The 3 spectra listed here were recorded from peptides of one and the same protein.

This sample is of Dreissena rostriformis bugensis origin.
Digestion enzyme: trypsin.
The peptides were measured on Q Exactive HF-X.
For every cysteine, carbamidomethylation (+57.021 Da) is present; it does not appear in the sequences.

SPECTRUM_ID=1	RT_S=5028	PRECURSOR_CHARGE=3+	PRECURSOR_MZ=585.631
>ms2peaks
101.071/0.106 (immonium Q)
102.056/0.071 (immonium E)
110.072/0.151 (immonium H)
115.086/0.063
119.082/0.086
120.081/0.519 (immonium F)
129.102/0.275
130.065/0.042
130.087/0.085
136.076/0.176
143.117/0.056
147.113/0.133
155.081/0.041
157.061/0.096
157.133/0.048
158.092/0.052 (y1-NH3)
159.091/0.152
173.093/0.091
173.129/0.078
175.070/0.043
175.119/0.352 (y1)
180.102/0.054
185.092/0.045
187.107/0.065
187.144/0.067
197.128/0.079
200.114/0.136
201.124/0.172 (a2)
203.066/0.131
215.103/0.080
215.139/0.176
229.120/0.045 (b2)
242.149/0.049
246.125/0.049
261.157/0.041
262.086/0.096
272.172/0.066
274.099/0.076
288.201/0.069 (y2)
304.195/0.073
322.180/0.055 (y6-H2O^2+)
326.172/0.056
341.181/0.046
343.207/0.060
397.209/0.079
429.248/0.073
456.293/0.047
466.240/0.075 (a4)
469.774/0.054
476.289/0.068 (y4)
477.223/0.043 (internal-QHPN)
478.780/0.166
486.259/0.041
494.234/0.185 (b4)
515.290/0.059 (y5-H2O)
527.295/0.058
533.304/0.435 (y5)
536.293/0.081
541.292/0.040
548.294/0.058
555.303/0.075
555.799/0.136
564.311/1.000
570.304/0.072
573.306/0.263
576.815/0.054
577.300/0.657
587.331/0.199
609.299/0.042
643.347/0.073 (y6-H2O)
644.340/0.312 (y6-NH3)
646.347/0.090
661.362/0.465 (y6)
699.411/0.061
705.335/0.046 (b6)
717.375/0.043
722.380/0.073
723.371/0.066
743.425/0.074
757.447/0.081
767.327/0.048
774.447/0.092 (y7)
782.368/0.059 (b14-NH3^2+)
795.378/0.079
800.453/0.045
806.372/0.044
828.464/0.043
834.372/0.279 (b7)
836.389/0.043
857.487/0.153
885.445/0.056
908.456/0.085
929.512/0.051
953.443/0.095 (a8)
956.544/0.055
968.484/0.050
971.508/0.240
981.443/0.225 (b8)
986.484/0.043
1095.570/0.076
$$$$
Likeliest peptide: DLQHPNEFIQGSTLR - 99%

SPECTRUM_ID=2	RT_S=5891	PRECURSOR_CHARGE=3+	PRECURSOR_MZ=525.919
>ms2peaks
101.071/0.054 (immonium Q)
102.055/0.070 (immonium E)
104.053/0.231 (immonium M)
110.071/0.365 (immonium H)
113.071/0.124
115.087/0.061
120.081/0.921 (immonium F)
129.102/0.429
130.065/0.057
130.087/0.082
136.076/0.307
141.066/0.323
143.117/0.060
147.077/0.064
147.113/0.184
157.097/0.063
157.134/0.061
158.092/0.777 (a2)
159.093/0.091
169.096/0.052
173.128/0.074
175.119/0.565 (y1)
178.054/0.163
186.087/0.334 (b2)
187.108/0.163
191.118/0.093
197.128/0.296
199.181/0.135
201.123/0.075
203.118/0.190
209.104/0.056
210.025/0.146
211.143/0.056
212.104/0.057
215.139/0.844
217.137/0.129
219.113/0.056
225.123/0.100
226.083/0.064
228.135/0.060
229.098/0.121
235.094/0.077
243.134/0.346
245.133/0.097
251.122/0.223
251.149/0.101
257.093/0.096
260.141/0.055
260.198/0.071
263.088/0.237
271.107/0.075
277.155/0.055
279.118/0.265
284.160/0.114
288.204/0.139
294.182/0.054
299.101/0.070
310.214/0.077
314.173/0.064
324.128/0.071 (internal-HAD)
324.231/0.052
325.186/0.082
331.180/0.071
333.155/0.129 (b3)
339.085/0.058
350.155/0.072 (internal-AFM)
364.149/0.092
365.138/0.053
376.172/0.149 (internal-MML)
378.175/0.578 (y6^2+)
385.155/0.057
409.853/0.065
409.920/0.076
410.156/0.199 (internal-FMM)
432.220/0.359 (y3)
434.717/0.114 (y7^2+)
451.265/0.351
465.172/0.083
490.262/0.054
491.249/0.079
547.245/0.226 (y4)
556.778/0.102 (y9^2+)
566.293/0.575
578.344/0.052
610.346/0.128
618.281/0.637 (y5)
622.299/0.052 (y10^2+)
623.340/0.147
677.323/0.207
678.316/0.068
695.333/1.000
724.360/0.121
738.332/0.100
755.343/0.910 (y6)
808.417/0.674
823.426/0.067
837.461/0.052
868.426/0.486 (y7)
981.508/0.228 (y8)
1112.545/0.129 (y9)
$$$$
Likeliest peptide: NAFMMLIHADQER - 99%

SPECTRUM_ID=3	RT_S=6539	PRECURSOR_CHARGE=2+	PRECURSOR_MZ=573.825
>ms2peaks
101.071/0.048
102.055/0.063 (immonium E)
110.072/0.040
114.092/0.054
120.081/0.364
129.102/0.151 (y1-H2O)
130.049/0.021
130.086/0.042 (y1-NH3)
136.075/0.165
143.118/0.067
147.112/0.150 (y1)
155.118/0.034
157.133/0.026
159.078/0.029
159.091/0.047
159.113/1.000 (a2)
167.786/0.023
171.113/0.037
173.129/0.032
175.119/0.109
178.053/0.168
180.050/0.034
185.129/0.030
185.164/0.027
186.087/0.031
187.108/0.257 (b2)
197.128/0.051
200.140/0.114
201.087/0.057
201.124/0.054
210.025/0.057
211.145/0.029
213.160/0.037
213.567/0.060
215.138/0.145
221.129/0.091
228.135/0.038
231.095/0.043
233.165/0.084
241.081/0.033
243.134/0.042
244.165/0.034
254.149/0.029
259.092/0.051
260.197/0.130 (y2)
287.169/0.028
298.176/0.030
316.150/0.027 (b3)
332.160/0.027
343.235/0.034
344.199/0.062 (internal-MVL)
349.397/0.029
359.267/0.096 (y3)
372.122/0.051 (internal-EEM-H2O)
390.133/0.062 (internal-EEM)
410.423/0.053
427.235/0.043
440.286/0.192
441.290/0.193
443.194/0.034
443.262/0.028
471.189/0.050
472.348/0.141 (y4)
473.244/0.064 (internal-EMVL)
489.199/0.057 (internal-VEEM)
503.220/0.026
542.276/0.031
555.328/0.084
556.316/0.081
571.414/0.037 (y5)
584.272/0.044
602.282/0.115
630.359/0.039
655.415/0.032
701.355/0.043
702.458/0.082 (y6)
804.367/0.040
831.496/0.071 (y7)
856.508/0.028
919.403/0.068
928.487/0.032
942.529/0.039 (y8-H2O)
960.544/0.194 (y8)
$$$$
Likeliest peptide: SVEEMVLVLK - 99%

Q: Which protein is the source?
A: Coatomer subunit beta (DPMN_050297, A0A9D4HM55, Dreissena polymorpha).

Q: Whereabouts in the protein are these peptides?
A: DLQHPNEFIQGSTLR (151-165), NAFMMLIHADQER (235-247), SVEEMVLVLK (395-404).

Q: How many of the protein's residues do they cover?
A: They cover 38 of 999 residues (4%).